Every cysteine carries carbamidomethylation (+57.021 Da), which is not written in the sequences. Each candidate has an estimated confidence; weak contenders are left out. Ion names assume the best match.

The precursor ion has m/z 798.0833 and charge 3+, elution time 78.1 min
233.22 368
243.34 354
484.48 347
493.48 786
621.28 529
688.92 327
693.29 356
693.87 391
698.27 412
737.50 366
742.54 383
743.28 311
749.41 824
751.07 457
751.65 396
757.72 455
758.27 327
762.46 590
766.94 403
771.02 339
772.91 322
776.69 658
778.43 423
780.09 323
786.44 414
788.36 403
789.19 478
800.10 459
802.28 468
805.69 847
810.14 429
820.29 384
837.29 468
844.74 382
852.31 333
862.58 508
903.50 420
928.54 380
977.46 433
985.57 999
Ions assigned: [(621.28, "y5"), (749.41, "y6 +Q"), (862.58, "y7 +L"), (977.46, "y8 +D"), (928.54, "b9"), (985.57, "b10 +G"), (493.48, "b10^2")]
What it could be:
#1 RLFVGGLGQGISETDLQNQFGR (confidence 90%)
PTMs: none
Theoretical neutral mass: 2391.2295 Da
Error: -0.6 ppm
From protein: Nucleolar protein 8 (Nol8, Q3UHX0)
Protein's organism: Mus musculus
Residues whose order the peaks leave open: R1-Q9, I11-T14, N18-R22

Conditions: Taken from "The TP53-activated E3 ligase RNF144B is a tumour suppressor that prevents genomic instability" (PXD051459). Organism(s): Mus musculus. Sample details: material: oncogene-expressing (E1A, HRas G12V) mouse embryonic fibroblasts; genotype: Rnf144b knockdown (shRNA); medium: DMEM with 10% FBS. Digested with trypsin. Instrument and fragmentation method: Orbitrap Eclipse, HCD. Fragment m/z values are accurate only to about 0.5.